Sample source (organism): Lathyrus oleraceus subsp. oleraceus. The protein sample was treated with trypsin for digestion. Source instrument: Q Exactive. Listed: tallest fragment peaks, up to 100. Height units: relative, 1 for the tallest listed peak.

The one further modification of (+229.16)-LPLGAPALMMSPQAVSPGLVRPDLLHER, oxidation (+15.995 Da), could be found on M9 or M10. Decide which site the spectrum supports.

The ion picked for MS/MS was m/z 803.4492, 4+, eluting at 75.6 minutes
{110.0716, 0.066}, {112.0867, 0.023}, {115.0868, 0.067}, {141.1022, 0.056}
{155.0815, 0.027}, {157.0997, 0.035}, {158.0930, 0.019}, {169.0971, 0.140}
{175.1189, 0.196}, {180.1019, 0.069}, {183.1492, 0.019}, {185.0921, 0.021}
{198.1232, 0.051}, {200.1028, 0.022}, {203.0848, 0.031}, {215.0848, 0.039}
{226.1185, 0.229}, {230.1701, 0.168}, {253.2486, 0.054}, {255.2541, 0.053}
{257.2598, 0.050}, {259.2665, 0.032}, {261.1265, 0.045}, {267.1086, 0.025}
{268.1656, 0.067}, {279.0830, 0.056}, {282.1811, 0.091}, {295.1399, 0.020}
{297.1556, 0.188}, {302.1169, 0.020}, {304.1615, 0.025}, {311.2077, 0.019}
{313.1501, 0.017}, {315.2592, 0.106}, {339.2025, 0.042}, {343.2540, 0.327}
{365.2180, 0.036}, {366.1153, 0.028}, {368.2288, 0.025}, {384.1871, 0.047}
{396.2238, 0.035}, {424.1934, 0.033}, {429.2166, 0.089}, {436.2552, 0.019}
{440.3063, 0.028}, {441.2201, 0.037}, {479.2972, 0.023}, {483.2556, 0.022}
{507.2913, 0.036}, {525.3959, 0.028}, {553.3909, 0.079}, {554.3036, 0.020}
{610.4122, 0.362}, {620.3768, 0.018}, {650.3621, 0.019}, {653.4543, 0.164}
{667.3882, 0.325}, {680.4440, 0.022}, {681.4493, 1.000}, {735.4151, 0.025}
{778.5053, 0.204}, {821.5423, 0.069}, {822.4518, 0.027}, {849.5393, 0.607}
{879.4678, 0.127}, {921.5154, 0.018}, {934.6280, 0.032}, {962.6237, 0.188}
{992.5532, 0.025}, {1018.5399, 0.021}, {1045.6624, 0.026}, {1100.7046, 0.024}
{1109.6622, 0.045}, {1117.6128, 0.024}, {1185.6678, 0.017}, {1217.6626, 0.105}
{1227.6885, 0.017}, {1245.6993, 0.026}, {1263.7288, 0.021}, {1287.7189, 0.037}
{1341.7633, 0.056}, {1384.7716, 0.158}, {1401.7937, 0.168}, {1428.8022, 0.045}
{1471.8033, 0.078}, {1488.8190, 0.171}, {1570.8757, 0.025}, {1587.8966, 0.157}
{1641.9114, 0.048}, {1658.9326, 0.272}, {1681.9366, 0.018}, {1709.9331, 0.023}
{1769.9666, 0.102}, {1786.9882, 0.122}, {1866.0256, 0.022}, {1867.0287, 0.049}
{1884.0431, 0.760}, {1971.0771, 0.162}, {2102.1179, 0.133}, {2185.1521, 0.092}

Answer: M9 ((+229.16)-LPLGAPALM(+15.99)MSPQAVSPGLVRPDLLHER). The assignment to M9 agrees with b_9+ at 1109.6622 and y_19+ at 2102.1179, while the assignment to M10 does not.

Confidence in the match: highly likely, 95%
Peaks accounted for: {"681.4493": "b_5+", "1884.0431": "y_17+", "849.5393": "b_7+", "610.4122": "b_4+", "343.2540": "b_1+", "667.3882": "y_5+", "1658.9326": "y_15+", "226.1185": "PQ internal", "778.5053": "b_6+", "175.1189": "y_1+", "297.1556": "PQA internal", "962.6237": "b_8+", "1488.8190": "y_13+", "230.1701": "tag ion", "1401.7937": "y_12+", "653.4543": "a_5+", "1971.0771": "y_18+", "1384.7716": "y_12-NH3+", "1587.8966": "y_14+", "169.0971": "AP internal", "2102.1179": "y_19+", "879.4678": "y_7+", "1786.9882": "y_16+", "315.2592": "a_1+", "1769.9666": "y_16-NH3+", "2185.1521": "y_20-CH4SO+", "282.1811": "PAL internal", "429.2166": "PALM(+15.99) internal", "553.3909": "b_3+", "1471.8033": "y_13-NH3+", "821.5423": "a_7+", "268.1656": "PLG internal", "110.0716": "immonium H", "279.0830": "M(+15.99)M internal", "141.1022": "AP-CO internal", "198.1232": "PQ-CO internal", "1867.0287": "y_17-NH3+", "1641.9114": "y_15-NH3+", "384.1871": "SPQA internal", "261.1265": "LM(+15.99) internal", "1109.6622": "b_9+", "339.2025": "PLGA internal", "441.2201": "y_3+", "1287.7189": "y_11-NH3+", "507.2913": "PLGAPA internal", "396.2238": "PQAV internal", "424.1934": "y_3-NH3+", "934.6280": "a_8+", "366.1153": "M(+15.99)MS internal", "525.3959": "a_3+", "440.3063": "b_2+", "155.0815": "PG internal", "1045.6624": "b_9-CH4SO+", "267.1086": "HE internal", "1570.8757": "y_14-NH3+", "304.1615": "y_2+", "1117.6128": "y_9-NH3+", "112.0867": "immonium R-NH3", "200.1028": "QA internal", "1866.0256": "y_17-H2O+", "483.2556": "PQAVS internal", "185.0921": "SP internal", "1018.5399": "y_8-NH3+", "1263.7288": "b_11-CH4SO+", "295.1399": "SPQ-H2O internal", "554.3036": "y_4+", "650.3621": "y_5-NH3+", "436.2552": "PLGAP internal", "158.0930": "y_1-NH3+", "313.1501": "SPQ internal"}